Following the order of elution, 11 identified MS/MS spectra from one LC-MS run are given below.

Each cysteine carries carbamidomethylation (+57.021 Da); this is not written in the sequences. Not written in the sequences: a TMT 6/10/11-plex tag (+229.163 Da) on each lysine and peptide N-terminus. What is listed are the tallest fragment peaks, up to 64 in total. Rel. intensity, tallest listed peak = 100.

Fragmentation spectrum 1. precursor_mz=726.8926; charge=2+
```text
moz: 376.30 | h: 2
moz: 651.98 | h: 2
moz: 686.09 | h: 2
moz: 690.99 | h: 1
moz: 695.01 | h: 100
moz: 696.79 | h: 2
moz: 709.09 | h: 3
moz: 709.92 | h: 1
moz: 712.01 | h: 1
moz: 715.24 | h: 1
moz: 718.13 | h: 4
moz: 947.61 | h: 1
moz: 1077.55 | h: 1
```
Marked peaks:
376.30 → y1 +K
1077.55 → b7
718.13 → precursor-H2O^2+
Best candidate: M[Oxidation]EQSNLEK
Confidence: probable

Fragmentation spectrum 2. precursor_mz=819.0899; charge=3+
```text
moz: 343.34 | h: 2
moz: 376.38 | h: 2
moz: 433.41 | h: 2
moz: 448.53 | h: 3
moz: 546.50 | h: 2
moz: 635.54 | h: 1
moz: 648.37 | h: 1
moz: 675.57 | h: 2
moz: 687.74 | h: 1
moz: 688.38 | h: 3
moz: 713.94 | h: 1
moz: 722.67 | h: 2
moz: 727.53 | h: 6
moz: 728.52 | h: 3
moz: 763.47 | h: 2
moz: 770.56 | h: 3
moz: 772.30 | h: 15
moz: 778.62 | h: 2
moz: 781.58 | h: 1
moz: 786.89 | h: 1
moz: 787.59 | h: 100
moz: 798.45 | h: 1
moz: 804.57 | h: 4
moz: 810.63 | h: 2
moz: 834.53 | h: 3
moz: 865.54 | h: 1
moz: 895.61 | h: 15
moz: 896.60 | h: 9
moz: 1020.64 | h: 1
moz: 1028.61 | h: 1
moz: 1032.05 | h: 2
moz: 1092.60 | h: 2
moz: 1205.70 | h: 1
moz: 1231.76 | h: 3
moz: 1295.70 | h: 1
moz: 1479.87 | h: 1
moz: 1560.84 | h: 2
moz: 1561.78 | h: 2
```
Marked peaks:
895.61 → y6
448.53 → y6^2+
727.53 → b5
1560.84 → b14
772.30 → b14-H2O^2+
728.52 → b5 isotope
896.60 → y6 isotope
Best candidate: NNPATPSTAM[Oxidation]GSSVPYSTAK
Confidence: probable

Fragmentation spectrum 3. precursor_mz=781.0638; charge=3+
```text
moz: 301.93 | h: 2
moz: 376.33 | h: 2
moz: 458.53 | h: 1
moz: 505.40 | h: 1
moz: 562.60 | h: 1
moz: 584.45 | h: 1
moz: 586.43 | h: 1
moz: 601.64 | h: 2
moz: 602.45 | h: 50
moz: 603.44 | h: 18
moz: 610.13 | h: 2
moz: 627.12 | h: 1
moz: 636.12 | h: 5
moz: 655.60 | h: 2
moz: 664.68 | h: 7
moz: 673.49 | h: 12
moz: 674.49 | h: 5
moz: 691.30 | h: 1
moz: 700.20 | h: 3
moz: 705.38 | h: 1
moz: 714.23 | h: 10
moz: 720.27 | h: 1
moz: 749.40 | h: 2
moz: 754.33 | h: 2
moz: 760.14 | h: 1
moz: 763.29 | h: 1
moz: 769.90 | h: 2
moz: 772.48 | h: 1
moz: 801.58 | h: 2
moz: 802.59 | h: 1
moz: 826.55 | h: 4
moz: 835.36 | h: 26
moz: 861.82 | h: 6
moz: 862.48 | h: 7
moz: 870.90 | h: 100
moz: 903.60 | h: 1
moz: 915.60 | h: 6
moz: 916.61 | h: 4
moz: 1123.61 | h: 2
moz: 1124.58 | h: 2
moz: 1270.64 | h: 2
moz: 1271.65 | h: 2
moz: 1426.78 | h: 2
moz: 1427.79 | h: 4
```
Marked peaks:
376.33 → y1 +K
505.40 → y2 +E
602.45 → y3 +P
301.93 → y3^2+
673.49 → y4 +A
801.58 → y5 +Q
915.60 → y6 +N
586.43 → b4
1123.61 → b9
1270.64 → b10 +M[Oxidation]
636.12 → b10^2+
664.68 → b11^2+ +G
1426.78 → b12 +V
714.23 → b12^2+
835.36 → b14^2+ +NQ
870.90 → b15^2+ +A
603.44 → y3 isotope
674.49 → y4 isotope
802.59 → y5 isotope
916.61 → y6 isotope
Best candidate: GALDTTDGYM[Oxidation]GVNQAPEK
Confidence: secure

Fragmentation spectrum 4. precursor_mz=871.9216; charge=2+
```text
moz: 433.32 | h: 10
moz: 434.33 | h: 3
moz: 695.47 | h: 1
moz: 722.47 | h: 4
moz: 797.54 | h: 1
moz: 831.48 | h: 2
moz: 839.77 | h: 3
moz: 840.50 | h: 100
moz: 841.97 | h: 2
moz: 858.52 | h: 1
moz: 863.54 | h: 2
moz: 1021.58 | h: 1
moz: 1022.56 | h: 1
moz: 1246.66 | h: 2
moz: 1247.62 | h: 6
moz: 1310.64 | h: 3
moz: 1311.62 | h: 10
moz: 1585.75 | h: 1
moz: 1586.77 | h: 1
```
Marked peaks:
433.32 → y2 +GK
695.47 → y4 +FD
858.52 → y5 +Y
1021.58 → y6 +Y
722.47 → b4
1310.64 → b8
840.50 → y5-H2O
434.33 → y2 isotope
Best candidate: EM[Oxidation]SEYYFDGK
Confidence: probable

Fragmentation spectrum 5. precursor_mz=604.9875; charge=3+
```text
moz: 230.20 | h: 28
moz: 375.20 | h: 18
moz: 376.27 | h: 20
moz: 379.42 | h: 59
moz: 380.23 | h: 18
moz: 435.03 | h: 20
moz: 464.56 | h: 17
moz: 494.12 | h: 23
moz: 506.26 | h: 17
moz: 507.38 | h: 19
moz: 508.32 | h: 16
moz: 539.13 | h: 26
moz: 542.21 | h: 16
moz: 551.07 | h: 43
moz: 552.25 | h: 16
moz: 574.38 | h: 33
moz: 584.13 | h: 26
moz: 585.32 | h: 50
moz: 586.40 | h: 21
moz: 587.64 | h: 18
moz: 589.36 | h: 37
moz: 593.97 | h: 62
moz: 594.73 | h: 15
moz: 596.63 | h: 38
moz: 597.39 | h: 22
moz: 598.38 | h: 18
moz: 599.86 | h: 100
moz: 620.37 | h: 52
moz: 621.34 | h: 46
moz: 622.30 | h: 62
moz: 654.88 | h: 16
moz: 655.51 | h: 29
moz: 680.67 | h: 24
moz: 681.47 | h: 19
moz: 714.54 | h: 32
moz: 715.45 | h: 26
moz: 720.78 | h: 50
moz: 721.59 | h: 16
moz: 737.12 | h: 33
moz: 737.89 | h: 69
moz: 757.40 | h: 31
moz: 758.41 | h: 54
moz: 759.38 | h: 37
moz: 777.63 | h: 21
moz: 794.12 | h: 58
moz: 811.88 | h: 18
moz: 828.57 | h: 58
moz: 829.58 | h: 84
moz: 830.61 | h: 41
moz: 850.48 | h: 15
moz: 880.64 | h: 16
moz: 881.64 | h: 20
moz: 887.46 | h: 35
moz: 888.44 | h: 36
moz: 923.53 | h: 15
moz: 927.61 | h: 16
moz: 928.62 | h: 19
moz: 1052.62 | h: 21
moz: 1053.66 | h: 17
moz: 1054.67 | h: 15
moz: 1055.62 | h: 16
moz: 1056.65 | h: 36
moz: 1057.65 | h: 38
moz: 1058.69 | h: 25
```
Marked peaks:
375.20 → y3 +ISR
506.26 → y4 +M
620.37 → y5 +N
757.40 → y6 +H
379.42 → y6^2+
585.32 → b3 +LLE
714.54 → b4 +E
828.57 → b5 +N
927.61 → b6 +V
464.56 → b6^2+
1056.65 → b7 +E
586.40 → b3 isotope
Best candidate: LLEENVEHNMISR
Confidence: secure

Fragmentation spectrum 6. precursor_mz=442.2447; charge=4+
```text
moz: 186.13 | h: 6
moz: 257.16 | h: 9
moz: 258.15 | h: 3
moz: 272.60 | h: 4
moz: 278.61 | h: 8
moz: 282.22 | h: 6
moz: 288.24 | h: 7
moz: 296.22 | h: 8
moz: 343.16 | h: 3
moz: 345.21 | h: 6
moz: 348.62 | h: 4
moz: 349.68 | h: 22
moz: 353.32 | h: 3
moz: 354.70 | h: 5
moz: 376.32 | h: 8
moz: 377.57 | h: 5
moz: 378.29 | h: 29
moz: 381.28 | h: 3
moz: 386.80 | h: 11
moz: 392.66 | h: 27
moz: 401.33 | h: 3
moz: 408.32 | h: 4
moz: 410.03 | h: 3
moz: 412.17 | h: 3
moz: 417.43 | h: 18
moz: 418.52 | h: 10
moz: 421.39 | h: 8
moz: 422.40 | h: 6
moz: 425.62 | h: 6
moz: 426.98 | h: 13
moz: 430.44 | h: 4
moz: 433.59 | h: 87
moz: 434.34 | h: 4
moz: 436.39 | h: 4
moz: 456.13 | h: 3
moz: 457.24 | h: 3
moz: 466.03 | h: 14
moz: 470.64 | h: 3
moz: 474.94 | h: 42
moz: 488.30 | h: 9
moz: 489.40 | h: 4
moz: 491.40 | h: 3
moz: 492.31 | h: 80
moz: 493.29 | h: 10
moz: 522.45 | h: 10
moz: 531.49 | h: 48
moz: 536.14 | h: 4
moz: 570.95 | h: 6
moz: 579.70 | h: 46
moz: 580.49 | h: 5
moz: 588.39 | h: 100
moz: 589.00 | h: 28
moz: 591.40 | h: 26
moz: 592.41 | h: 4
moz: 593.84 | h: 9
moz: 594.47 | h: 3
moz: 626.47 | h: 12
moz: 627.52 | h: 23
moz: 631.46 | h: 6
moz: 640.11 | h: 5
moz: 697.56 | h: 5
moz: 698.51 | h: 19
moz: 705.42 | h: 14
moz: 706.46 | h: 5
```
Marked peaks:
288.24 → y2 +LR
401.33 → y3 +L
488.30 → y4 +S
417.43 → y7^2+ +HAH
531.49 → y9^2+ +LD
588.39 → y10^2+ +N
345.21 → b1 +D
492.31 → b2 +F
591.40 → b3 +V
705.42 → b4 +N
522.45 → y9-H2O^2+
474.94 → y8^2+ or y12^3+
489.40 → y4 isotope
493.29 → b2 isotope
592.41 → b3 isotope
706.46 → b4 isotope
Best candidate: DFVNLDHAHSLLR
Confidence: secure

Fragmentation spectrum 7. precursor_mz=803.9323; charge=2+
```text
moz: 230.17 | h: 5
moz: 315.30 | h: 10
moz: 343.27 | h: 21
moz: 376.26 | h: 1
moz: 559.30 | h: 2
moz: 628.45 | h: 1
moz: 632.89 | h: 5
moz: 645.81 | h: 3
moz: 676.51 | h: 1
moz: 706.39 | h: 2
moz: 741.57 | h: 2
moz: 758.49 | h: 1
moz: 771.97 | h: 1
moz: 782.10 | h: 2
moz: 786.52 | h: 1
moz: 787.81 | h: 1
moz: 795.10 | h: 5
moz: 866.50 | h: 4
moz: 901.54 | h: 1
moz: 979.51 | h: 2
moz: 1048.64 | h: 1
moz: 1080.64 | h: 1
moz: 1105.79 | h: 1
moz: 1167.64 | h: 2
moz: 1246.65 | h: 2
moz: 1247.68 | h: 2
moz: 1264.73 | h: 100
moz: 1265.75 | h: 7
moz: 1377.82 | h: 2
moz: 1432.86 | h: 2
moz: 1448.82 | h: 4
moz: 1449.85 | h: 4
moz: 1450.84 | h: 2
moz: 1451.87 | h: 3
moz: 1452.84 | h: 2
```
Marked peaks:
706.39 → y7
866.50 → y8 +C
979.51 → y9 +I
1264.73 → y12 +PST
632.89 → y12^2+
343.27 → b1 +I
628.45 → b4 +PST
741.57 → b5 +I
901.54 → b6 +C
1048.64 → b7 +F
1432.86 → b12
1246.65 → y12-H2O
315.30 → a1
795.10 → precursor-H2O^2+
1265.75 → y12 isotope
Best candidate: IPSTICFGQGAAR
Confidence: secure

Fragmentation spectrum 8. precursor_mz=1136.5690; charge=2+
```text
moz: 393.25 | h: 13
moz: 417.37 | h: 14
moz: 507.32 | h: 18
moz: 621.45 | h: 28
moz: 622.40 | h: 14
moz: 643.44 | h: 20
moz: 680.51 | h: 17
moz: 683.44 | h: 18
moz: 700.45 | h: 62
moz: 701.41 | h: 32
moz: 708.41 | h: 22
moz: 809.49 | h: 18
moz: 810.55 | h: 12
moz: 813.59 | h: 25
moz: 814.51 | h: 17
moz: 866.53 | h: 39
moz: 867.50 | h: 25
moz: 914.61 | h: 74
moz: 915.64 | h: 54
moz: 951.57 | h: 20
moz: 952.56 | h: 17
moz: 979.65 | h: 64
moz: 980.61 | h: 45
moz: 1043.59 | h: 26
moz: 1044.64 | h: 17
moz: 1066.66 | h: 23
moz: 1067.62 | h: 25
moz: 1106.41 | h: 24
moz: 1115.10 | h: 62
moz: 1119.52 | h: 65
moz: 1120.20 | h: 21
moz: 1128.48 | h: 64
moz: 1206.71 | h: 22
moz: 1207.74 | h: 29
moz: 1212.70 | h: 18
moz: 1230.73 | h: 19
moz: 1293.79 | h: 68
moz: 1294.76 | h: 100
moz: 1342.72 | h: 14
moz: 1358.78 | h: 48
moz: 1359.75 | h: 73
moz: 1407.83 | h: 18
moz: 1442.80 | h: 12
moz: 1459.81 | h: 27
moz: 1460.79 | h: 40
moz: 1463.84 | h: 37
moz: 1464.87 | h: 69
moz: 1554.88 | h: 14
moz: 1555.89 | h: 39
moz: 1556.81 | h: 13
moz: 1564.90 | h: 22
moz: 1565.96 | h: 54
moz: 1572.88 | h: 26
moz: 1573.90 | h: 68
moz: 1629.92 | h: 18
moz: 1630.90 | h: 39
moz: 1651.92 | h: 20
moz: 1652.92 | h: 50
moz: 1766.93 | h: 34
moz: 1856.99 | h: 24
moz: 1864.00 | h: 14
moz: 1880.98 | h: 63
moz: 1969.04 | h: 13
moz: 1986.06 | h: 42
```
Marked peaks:
417.37 → y3 +ELR
643.44 → y5 +PE
700.45 → y6 +G
813.59 → y7 +L
914.61 → y8 +T
1043.59 → y9 +E
1206.71 → y10 +Y
1293.79 → y11 +S
1463.84 → y13 +GI
1564.90 → y14 +T
1651.92 → y15 +S
393.25 → b1 +Y
507.32 → b2 +N
621.45 → b3 +N
708.41 → b4 +S
809.49 → b5 +T
866.53 → b6 +G
979.65 → b7 +I
1066.66 → b8 +S
1358.78 → b10 +YE
1459.81 → b11 +T
1572.88 → b12 +L
1629.92 → b13 +G
683.44 → y6-NH3
1212.70 → b9-NH3
1442.80 → b11-NH3
1554.88 → b12-H2O
1555.89 → b12-NH3
680.51 → a4
951.57 → a7
1128.48 → precursor-NH3^2+
622.40 → b3 isotope
701.41 → y6 isotope
810.55 → b5 isotope
867.50 → b6 isotope
915.64 → y8 isotope
980.61 → b7 isotope
1044.64 → y9 isotope
1556.81 → b12-NH3 isotope
Best candidate: YNNSTGISYETLGPEELR
Confidence: secure

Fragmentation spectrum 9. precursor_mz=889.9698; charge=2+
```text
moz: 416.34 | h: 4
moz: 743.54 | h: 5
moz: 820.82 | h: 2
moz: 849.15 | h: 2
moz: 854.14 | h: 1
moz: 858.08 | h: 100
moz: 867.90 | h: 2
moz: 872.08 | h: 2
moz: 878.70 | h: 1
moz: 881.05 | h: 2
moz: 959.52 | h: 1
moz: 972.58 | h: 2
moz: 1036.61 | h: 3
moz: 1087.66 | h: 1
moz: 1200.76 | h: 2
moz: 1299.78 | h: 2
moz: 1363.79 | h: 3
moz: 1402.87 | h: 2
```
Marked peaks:
416.34 → y3 +LQR
743.54 → y6 +IVD
1087.66 → y9 +QTD
1200.76 → y10 +L
1402.87 → y12 +MA
1036.61 → b7
1363.79 → b10 +IVD
881.05 → precursor-H2O^2+
Best candidate: M[Oxidation]MALQTDIVDLQR
Confidence: probable
Close rivals: MM[Oxidation]ALQTDIVDLQR (outside chance)
These differ only in where the modification sits.

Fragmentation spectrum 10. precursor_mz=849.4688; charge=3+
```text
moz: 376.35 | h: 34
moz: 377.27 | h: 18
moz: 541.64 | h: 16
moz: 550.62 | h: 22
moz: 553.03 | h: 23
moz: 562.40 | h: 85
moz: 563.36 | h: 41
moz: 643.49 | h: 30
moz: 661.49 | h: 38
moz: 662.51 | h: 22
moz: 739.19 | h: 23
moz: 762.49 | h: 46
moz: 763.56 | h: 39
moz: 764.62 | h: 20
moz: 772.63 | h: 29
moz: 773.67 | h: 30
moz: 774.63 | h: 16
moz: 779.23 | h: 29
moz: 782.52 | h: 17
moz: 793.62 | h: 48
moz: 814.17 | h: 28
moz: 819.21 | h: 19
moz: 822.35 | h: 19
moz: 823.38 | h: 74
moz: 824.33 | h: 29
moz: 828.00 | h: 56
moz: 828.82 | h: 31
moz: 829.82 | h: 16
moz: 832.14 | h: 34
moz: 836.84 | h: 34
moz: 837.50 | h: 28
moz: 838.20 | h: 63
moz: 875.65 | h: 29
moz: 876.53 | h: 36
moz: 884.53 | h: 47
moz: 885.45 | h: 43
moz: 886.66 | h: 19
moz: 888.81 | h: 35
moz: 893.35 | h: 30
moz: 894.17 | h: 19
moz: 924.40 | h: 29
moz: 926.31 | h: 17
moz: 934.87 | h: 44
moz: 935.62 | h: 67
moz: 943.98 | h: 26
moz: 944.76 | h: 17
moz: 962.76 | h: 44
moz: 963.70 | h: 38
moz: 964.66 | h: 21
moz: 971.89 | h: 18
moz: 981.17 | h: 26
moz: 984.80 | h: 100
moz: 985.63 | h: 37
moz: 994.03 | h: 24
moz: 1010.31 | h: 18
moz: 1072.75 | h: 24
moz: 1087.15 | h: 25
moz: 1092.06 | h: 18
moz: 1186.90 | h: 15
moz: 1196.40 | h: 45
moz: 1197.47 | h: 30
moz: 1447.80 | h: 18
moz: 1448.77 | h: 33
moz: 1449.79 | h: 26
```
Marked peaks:
376.35 → y1 +K
562.40 → y2 +W
661.49 → y3 +V
762.49 → y4 +T
875.65 → y5 +L
962.76 → y6 +S
550.62 → y7^2+ +H
981.17 → y16^2+
772.63 → b6
984.80 → b8 +LV
1447.80 → b13
836.84 → b15^2+ +HS
893.35 → b16^2+ +L
943.98 → b17^2+ +T
643.49 → y3-H2O
563.36 → y2 isotope
985.63 → b8 isotope
Best candidate: AVEGSVLVSSSSDHSLTVWK
Confidence: secure

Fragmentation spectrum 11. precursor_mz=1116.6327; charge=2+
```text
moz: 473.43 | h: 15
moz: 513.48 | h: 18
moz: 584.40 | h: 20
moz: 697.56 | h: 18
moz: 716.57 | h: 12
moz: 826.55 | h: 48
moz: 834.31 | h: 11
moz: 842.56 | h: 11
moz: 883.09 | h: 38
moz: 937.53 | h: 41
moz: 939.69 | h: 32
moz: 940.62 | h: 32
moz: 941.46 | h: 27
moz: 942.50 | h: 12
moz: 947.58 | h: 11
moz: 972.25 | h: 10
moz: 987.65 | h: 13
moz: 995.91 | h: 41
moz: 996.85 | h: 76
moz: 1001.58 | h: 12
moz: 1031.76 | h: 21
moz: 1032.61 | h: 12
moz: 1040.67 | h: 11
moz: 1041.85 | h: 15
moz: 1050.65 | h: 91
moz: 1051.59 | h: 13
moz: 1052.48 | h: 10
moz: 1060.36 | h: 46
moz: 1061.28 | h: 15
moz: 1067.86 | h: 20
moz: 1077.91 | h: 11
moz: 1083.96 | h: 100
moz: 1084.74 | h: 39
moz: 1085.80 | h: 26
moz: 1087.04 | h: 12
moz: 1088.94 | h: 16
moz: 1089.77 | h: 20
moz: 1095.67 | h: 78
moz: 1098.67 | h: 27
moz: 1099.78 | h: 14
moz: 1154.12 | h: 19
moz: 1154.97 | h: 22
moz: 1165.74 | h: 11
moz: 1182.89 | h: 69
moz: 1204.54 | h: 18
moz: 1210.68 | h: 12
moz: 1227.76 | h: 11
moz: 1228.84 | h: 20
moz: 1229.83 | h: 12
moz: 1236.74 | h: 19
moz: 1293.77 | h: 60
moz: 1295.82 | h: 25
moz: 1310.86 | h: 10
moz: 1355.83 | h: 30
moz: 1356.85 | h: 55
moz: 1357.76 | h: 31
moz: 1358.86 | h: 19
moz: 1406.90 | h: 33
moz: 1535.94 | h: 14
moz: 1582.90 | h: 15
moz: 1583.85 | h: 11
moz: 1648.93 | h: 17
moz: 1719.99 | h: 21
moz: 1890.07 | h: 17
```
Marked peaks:
937.53 → y8
1050.65 → y9 +L
1165.74 → y10 +D
1236.74 → y11 +A
1293.77 → y12 +G
1406.90 → y13 +I
1535.94 → y14 +E
1648.93 → y15 +L
1719.99 → y16 +A
1890.07 → y18 +AV
513.48 → b3 +IAV
584.40 → b4 +A
697.56 → b5 +L
826.55 → b6 +E
939.69 → b7 +I
996.85 → b8 +G
1067.86 → b9 +A
1182.89 → b10 +D
1295.82 → b11 +L
972.25 → b17^2+
1051.59 → y9 isotope
Best candidate: IAVALEIGADLPSNHVIDR
Confidence: secure

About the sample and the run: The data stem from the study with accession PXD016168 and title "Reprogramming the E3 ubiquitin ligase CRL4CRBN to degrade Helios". Taxon: Homo sapiens. Experimental condition: run type: fraction series; strain: Jurkat; material: cells; health: T-cell acute lymphoblastic leukemia cell line; time: 4 hours; tmt channels: vehicle (DMSO) x3, ALV1 1 µM, ALV2 1 µM; fraction: 17. Protease used: trypsin. Which instrument and fragmentation? Orbitrap Fusion Lumos and CID. The fragment scans are low resolution (about ±0.5 m/z).